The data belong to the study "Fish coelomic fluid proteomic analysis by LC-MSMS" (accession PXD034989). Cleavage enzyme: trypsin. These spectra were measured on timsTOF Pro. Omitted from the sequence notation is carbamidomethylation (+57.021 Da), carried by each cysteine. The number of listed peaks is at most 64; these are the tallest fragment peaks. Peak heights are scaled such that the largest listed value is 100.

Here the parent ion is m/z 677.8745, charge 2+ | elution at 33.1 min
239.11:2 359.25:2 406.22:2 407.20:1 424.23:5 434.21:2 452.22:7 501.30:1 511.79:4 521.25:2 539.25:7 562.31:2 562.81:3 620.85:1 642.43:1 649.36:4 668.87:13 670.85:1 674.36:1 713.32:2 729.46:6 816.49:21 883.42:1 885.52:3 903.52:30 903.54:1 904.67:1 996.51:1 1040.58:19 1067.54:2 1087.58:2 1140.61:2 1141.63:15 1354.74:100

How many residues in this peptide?
The peptide is 14 residues long.

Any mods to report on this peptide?
No, none.

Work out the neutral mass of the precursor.
1353.734 Da, the result of (m/z minus 1.00728) times 2.

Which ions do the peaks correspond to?
642.43	y6
729.46	y7
816.49	y8
903.52	y9
1040.58	y10
1141.63	y11
620.85	y12^2+
649.36	y13^2+
452.22	b5
539.25	b6
713.32	b8
883.42	b10
996.51	b11
1067.54	b12
885.52	y9-H2O
511.79	y10-H2O^2+
562.31	y11-H2O^2+
562.81	y11-NH3^2+
434.21	b5-H2O
521.25	b6-H2O
424.23	a5
668.87	p-H2O^2+
1354.74	p

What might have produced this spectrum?
1. GGVTHSSSGLLAIR - confident, 99%

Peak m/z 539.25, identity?
m/z 539.25 is identified as b6, representing the first 6 residues (GGVTHS), charge 1+.

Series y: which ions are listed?
y6, y7, y8, y9, y10, y11, y12 and y13.

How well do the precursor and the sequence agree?
Using the theoretical m/z of 677.8755, one obtains an error of -1.5 ppm.

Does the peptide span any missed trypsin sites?
Count: 0.